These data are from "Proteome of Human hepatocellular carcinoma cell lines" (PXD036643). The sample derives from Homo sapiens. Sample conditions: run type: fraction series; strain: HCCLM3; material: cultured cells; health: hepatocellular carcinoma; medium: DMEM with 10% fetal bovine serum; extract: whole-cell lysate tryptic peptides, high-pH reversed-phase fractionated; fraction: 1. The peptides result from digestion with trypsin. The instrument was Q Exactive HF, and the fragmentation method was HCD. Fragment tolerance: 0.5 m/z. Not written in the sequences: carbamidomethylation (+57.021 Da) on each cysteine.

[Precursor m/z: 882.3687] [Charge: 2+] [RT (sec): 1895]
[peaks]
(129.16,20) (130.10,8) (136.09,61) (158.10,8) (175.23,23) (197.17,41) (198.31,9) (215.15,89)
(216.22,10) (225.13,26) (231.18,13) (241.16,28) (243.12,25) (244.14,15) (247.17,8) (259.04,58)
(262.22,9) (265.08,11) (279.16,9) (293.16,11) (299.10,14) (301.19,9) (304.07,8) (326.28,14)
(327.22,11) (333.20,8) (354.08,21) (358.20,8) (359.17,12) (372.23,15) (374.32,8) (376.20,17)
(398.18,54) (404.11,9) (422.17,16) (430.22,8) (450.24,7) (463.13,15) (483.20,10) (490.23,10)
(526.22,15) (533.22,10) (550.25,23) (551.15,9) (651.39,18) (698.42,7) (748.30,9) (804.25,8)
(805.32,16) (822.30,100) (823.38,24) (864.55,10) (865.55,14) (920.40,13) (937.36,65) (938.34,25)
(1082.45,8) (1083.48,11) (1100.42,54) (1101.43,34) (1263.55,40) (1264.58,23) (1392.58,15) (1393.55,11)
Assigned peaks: y1 +R 175.23; y2 +S 262.22; y3 +N 376.20; y4 +S 463.13; y5 +S 550.25; y6 +T 651.39; y8 +GN 822.30; y9 +D 937.36; y10 +Y 1100.42; y11 +Y 1263.55; y12 +E 1392.58; b2 +EI 243.12; b3 +E 372.23; y1-NH3 158.10; y3-H2O 358.20; y3-NH3 359.17; y5-NH3 533.22; y7-NH3 748.30; y7-H2O²⁺ 374.32; y8-H2O 804.25; y8-NH3 805.32; y9-NH3 920.40; y10-H2O 1082.45; y10-NH3 1083.48; b2-H2O 225.13; b3-H2O 354.08; b4-H2O 483.20; a2 215.15; Imm-Y 136.09; y5+i 551.15; y8+i 823.38; y9+i 938.34; y10+i 1101.43; y11+i 1264.58; y12+i 1393.55
Top candidate: EIEEYYDGNTSSNSR (prob. 99%)
Calculated monoisotopic mass: 1762.7282 Da
Error: -3.0 ppm
Backbone bonds with an ion: 12 of 14
Taxon: Homo sapiens
Neutral mass: 1762.723 Da